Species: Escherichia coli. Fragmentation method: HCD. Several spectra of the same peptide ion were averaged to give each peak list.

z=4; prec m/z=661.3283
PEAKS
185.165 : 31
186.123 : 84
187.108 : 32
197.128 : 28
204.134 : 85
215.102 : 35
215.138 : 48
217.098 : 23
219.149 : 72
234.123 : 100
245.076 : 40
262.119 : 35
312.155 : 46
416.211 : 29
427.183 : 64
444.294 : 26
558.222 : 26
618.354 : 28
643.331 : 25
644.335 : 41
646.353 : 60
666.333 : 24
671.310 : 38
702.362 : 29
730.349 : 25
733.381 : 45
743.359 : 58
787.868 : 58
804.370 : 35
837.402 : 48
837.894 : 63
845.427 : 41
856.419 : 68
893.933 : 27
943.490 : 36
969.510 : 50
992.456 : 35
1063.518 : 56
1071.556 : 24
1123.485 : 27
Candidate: GKPVDDMLLVDEMQQSLGRNPDGK
Assignment confidence: probable
Mods: none; Chemical formula: C110H184N32O39S2; Source protein: Kdo(2)-lipid A phosphoethanolamine 7''-transferase (eptB, P37661); Position in protein: 366-389; Organism: Escherichia coli; Order taken from the database: G1-K2, P3-L8, E12-Q14, L17-N20, P21-D22, G23-K24
Fragment annotation: y2 204.134; b2 186.123; b8 856.419; int PVDD 427.183; y15++ 13C 837.894; y14++ 787.868; b9 969.510; y15++ 837.402; int PVD 312.155; int PVDDML 671.310; y9 943.490; y2-NH3 187.108; y4 416.211; b16++ 893.933; int PVDDM 558.222; y13++ 730.349; y10 1071.556